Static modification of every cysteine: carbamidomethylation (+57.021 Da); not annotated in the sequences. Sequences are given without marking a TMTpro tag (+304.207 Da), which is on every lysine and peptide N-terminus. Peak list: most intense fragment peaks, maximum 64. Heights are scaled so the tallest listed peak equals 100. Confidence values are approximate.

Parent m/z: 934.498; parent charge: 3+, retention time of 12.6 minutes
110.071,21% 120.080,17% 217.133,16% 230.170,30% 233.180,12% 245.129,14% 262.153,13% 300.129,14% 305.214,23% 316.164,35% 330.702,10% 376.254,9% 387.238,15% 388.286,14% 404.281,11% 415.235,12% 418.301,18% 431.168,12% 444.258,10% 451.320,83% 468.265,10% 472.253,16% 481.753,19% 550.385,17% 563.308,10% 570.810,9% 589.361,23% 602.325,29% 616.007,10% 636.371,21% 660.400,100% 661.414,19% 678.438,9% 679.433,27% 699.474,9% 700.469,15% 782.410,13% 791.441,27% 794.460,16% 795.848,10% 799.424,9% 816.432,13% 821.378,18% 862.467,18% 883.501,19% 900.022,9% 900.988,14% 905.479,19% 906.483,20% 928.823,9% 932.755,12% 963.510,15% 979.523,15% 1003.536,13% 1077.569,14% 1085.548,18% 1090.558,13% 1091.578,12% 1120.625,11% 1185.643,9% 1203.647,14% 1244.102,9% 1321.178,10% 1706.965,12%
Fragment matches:
120.080 imm F
300.129 internal NGQ
305.214 whole tag
316.164 internal PFA
404.281 b1
415.235 internal PFAV
431.168 internal MNGQ
451.320 y1
550.385 y2
589.361 b3
660.400 b4
661.414 y3-18
679.433 y3
791.441 b5
794.460 y4
905.479 b6
906.483 b6 iso1
928.823 precursor-17^3
1085.548 y7
1090.558 b8
1185.643 b9-18
1203.647 b9
Putative peptide: VNAAMNGQLPFAVVGSM(ox)DEVK
Posterior probability: 99%
Not ruled out: -
Modified residues: oxidation on M17
Formula: C110[13C]14H203N27[15N]4O37S2
Neutral mass: 2800.472 Da

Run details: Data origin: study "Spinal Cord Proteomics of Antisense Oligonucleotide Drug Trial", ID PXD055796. Organism of origin: Homo sapiens. Recorded for this sample: run type: fraction series; material: spinal cord tissue; extract: high-pH reversed-phase peptide fraction; fraction: 06. Proteins were proteolysed with trypsin. Instrument = Orbitrap Astral; fragmentation = HCD.